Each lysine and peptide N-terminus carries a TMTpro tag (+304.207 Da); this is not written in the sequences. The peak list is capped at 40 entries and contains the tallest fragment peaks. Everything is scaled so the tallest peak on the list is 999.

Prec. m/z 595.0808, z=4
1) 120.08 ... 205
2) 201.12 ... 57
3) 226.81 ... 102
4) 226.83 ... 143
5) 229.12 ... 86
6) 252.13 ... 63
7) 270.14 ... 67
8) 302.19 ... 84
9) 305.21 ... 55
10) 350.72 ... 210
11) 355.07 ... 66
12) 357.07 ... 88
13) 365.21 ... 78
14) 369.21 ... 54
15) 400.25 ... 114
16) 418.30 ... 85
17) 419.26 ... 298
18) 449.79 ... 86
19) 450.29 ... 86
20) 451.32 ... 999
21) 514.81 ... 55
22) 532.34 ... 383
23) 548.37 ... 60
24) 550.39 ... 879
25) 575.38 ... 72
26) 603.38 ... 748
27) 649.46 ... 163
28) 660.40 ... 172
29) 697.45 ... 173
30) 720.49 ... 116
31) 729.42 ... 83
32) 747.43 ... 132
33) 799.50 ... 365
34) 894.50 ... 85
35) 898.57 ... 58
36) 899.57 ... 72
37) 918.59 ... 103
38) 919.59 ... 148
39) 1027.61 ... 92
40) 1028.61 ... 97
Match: NIQSFNSGDTVNVFVK
Estimated probability: 0.99
PTMs: only the fixed ones
Monoisotopic mass: 2376.2935 Da
Mass error: +0.3 ppm
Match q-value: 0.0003
Measured neutral mass: 2376.294 Da
Order not shown by the fragments: N6-V13
Fragment annotation:
m/z 451.32: y1 +K
m/z 550.39: y2 +V
m/z 697.45: y3 +F
m/z 419.26: b1 +N
m/z 532.34: b2 +I
m/z 660.40: b3 +Q
m/z 747.43: b4 +S
m/z 894.50: b5 +F
m/z 729.42: b4-H2O
m/z 201.12: internal TV
m/z 120.08: imm(F)
m/z 305.21: tag ion
Looks chimeric with: INAPVVEISTQPTAVVK, 4+, precursor 594.36. Ions: b3 603.38, y3 649.46, y4 720.49, b5 799.50, b6 898.57, y6 918.59, b7 1027.61

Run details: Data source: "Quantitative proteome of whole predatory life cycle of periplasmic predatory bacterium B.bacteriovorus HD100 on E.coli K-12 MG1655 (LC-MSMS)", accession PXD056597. Sample from Bdellovibrio bacteriovorus HD100. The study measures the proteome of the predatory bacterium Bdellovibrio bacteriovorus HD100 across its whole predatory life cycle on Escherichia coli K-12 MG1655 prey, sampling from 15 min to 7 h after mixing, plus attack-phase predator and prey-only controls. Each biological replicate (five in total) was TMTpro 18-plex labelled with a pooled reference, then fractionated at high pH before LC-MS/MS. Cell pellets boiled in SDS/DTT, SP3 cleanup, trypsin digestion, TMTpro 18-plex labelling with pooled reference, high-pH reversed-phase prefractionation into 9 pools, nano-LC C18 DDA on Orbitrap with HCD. The sample: strain: HD100 and K-12 MG1655; material: cell pellet; genotype: wild type; medium: Ca/HEPES buffer. Proteins were cut into peptides with trypsin. Instrument: Orbitrap Fusion Lumos.